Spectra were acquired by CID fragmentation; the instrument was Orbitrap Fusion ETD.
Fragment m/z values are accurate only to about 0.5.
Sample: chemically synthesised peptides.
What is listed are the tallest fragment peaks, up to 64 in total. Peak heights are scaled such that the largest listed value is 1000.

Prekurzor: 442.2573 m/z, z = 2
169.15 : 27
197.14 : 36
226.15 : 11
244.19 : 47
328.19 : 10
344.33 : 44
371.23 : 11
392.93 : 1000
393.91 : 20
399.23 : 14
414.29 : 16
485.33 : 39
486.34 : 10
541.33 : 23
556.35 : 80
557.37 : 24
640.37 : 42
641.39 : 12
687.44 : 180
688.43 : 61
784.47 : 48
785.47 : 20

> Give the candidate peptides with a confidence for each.
VPMAAAVPK, probability 0.99

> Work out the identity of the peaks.
y2 244.19 | y5 485.33 | y6 556.35 | y7 687.44 | y7++ 344.33 | y8 784.47 | y8++ 392.93 | b2 197.14 | b3 328.19 | b4 399.23 | b6 541.33 | b7 640.37 | y2-H2O 226.15 | a2 169.15 | y5 iso1 486.34 | y6 iso1 557.37 | b7 iso1 641.39 | y7 iso1 688.43 | y8 iso1 785.47